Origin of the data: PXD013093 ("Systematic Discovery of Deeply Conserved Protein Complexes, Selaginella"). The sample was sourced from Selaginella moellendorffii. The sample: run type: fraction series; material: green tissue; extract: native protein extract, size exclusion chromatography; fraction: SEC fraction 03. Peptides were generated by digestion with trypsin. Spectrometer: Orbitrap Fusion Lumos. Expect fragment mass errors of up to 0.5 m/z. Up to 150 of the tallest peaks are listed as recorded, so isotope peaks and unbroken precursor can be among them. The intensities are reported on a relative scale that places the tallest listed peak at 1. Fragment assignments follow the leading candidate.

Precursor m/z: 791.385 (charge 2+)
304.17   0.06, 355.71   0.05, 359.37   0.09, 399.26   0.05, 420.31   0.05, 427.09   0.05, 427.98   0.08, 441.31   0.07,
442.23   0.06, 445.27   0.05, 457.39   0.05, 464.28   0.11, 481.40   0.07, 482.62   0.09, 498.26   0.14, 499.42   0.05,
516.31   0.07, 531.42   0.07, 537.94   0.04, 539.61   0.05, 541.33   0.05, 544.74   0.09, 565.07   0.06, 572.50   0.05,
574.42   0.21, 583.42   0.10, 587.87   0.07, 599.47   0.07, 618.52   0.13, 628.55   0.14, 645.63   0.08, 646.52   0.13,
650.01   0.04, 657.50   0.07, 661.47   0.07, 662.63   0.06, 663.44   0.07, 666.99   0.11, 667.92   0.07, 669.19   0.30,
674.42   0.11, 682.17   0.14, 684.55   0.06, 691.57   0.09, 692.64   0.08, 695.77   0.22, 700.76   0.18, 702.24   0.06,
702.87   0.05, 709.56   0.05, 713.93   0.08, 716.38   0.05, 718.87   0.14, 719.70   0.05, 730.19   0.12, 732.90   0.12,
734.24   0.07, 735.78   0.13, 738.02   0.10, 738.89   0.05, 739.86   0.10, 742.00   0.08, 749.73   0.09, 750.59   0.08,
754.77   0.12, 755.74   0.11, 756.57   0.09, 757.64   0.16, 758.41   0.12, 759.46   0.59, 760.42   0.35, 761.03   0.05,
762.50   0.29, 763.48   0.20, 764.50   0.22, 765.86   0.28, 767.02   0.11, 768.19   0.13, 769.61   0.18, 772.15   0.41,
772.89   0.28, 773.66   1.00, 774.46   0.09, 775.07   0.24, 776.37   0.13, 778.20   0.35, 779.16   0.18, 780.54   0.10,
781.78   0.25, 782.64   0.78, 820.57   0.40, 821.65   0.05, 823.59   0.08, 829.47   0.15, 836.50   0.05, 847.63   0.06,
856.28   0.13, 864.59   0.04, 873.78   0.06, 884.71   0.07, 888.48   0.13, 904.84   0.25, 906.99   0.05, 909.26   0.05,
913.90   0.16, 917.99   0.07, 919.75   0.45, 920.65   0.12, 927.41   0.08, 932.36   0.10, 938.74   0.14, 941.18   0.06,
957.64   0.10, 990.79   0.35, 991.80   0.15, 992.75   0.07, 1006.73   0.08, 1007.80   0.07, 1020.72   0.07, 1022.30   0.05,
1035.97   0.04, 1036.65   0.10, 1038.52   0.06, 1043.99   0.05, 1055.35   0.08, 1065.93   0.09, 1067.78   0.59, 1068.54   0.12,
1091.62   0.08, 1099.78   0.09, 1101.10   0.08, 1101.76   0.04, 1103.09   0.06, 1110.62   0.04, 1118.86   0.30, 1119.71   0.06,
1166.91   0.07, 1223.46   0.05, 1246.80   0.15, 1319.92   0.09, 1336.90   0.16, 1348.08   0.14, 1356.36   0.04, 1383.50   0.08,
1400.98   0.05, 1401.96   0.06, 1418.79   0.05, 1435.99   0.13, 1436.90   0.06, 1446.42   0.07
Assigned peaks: y3 +LVK (359.37) | y5 +AN (544.74) | y6 +M[Oxidation] (691.57) | y7 +E (820.57) | y8 +V (919.75) | y9 +A (990.79) | y10 +Q (1118.86) | y11 +Q (1246.80) | y12 +T (1348.08) | b4 (464.28) | b6 +QA (663.44) | b7 +V (762.50) | b9 +EM[Oxidation] (1038.52) | b12 +ANL (1336.90) | b13 +V (1435.99) | y10-NH3 (1101.76) | b5-H2O (574.42) | b6-H2O (645.63) | b6-NH3 (646.52) | b9-H2O (1020.72) | b10-H2O (1091.62) | b13-NH3 (1418.79) | precursor-H2O++ (782.64) | y7 M+1 (821.65) | y8 M+1 (920.65) | y9 M+1 (991.80) | y10 M+1 (1119.71) | b13 M+1 (1436.90)
Match: SM[Oxidation]TQQAVEM[Oxidation]ANLVK (prob. 99%)
Formula: C64H112N18O24S2
Monoisotopic mass: 1580.7538 Da
Explained intensity: 25%
Bonds covered: 11 of 13
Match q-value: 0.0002
Residues the ladder does not order: S1-M2, A10-N11